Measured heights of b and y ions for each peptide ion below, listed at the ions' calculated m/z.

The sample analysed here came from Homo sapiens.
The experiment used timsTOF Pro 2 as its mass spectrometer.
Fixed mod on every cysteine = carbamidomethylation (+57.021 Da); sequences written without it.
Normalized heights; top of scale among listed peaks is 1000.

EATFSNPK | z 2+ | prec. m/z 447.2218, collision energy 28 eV
244.166 (632) (y(2))
358.208 (251) (y(3))
445.241 (1000) (y(4))
592.309 (706) (y(5))
693.357 (330) (y(6))
764.394 (112) (y(7))

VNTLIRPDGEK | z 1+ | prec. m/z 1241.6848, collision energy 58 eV
315.166 (262) (b(3))
333.177 (450) (y(3))
428.250 (562) (b(4))
541.334 (175) (b(5))
545.257 (275) (y(5))
697.436 (413) (b(6))
701.358 (275) (y(6))
814.442 (325) (y(7))
909.515 (1000) (b(8))
966.537 (538) (b(9))
1095.579 (337) (b(10))

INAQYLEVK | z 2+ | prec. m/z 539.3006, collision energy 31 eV
228.134 (604) (b(2))
246.181 (958) (y(2))
299.171 (896) (b(3))
488.308 (1000) (y(4))
590.293 (917) (b(5))
651.371 (208) (y(5))
832.420 (208) (b(7))
850.467 (250) (y(7))
964.510 (417) (y(8))

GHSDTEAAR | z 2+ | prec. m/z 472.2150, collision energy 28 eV
195.088 (667) (b(2))
282.120 (306) (b(3))
317.193 (583) (y(3))
446.236 (292) (y(4))
547.283 (319) (y(5))
662.310 (833) (y(6))
749.342 (1000) (y(7))
769.311 (333) (b(8))

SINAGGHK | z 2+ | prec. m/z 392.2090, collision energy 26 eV
284.172 (521) (y(2))
315.166 (183) (b(3))
341.193 (219) (y(3))
398.215 (663) (y(4))
469.252 (728) (y(5))
583.295 (1000) (y(6))
696.379 (59) (y(7))

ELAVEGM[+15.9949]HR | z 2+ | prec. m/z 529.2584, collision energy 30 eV
243.134 (92) (b(2))
312.178 (440) (y(2))
314.171 (303) (b(3))
413.239 (229) (b(4))
516.235 (780) (y(4))
645.277 (1000) (y(5))
744.346 (578) (y(6))
746.339 (202) (b(7))
815.383 (605) (y(7))

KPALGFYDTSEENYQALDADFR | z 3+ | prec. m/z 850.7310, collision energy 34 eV
226.155 (96) (b(2))
322.187 (364) (y(2))
368.685 (188) (y(6)++)
404.203 (105) (y(7)++)
410.276 (540) (b(4))
437.214 (222) (y(3))
446.732 (105) (b(8)++)
467.298 (130) (b(5))
468.233 (234) (y(8)++)
497.256 (209) (b(9)++)
508.251 (448) (y(4))
540.772 (155) (b(10)++)
549.764 (624) (y(9)++)
605.293 (318) (b(11)++)
606.786 (284) (y(10)++)
614.366 (105) (b(6))
623.278 (920) (y(5))
669.814 (460) (b(12)++)
671.307 (167) (y(11)++)
726.836 (347) (b(13)++)
735.828 (209) (y(12)++)
736.362 (946) (y(6))
777.429 (167) (b(7))
779.344 (92) (y(13)++)
807.400 (1000) (y(7))
808.367 (184) (b(14)++)
829.868 (201) (y(14)++)
872.397 (410) (b(15)++)
892.456 (159) (b(8))
907.915 (234) (b(16)++)
935.458 (498) (y(8))
964.457 (109) (b(17)++)
968.913 (205) (y(16)++)
993.504 (142) (b(9))
1021.971 (46) (b(18)++)
1080.536 (109) (b(10))
1098.521 (46) (y(9))
1209.579 (213) (b(11))
1211.545 (42) (y(21)++)
1212.564 (92) (y(10))
1338.621 (54) (b(12))
1341.607 (117) (y(11))
1452.664 (100) (b(13))

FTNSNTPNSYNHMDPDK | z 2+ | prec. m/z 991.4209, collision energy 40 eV
359.193 (556) (y(3))
450.198 (711) (b(4))
605.260 (467) (y(5))
665.289 (1000) (b(6))
1317.553 (956) (y(11))

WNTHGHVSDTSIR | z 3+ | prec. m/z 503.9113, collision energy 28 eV
288.203 (184) (y(2))
301.130 (68) (b(2))
367.162 (428) (b(6)++)
375.235 (279) (y(3))
416.696 (326) (b(7)++)
460.212 (177) (b(8)++)
476.283 (1000) (y(4))
486.249 (367) (y(9)++)
517.726 (558) (b(9)++)
554.778 (769) (y(10)++)
568.249 (150) (b(10)++)
591.310 (463) (y(5))
596.258 (252) (b(5))
605.302 (660) (y(11)++)
662.324 (585) (y(12)++)
668.307 (82) (b(12)++)
678.342 (823) (y(6))
733.316 (95) (b(6))
777.410 (279) (y(7))
914.469 (320) (y(8))
971.490 (442) (y(9))

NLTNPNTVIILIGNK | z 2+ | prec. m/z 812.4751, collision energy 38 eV
228.134 (803) (b(2))
318.177 (561) (y(3))
329.182 (833) (b(3))
431.261 (727) (y(4))
443.225 (576) (b(4))
540.278 (803) (b(5))
544.345 (788) (y(5))
657.429 (667) (y(6))
755.368 (394) (b(7))
770.513 (1000) (y(7))
854.437 (758) (b(8))
869.582 (651) (y(8))
970.630 (530) (y(9))
1084.672 (348) (y(10))
1181.725 (561) (y(11))

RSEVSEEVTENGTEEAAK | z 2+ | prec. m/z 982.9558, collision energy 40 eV
289.187 (1000) (y(3))
472.251 (240) (b(4))
705.341 (200) (y(7))
817.369 (280) (b(7))
819.384 (200) (y(8))